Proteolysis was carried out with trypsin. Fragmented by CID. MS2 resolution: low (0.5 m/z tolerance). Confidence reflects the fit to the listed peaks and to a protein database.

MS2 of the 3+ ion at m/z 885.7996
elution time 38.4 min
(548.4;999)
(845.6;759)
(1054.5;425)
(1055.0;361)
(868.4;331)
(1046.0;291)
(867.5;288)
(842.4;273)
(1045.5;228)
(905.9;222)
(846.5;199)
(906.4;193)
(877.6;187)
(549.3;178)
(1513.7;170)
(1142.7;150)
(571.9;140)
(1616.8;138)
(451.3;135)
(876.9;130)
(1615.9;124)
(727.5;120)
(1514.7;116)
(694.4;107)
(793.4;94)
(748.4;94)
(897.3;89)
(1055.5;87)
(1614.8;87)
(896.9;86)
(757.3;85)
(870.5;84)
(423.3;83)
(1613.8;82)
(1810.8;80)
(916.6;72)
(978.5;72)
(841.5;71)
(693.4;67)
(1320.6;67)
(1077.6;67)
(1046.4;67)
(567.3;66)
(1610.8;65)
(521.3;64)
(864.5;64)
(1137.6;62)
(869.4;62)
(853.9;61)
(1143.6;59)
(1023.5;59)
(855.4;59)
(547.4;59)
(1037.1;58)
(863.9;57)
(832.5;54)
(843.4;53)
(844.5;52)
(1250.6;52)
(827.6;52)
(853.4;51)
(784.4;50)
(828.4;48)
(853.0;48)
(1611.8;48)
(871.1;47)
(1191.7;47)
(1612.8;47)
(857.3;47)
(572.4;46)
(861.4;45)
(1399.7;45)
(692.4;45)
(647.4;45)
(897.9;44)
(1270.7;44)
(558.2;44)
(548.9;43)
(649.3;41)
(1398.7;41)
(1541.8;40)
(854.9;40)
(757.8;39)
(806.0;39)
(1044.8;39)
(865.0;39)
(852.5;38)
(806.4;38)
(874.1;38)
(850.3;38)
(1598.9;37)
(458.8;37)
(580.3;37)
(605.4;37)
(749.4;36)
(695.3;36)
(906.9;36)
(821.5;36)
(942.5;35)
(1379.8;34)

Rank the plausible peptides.
  TATQRPEGTSLQQDPEAPTVPK[TMTpro] (0.99)

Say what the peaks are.
423.3: y5++, 451.3: y1+, 458.8: y6++, 548.4: y2+, 558.2: b5+, 571.9: b11++ or y8++, 647.4: y3+, 693.4: y10++, 757.3: b14++ or y11++, 784.4: b7+, 827.6: y5-H2O+, 841.5: b8+, 845.6: y5+, 846.5: y5+ 13C, 870.5: b16++, 896.9: b17-H2O++, 905.9: b17++, 916.6: y6+, 942.5: b9+, 1045.5: b20-H2O++ or y7+, 1054.5: b20++, 1142.7: y8+, 1143.6: y8+ 13C, 1191.7: y19++, 1270.7: b12+, 1398.7: b13+, 1399.7: b13+ 13C, 1513.7: b14+ or y11+, 1610.8: b15+, 1611.8: b15+ 13C, 1810.8: b17+

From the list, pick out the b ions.
b5, b7, b8, b9, b12, b13, b15, b16, b17 and b20.

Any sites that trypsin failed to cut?
No site was missed.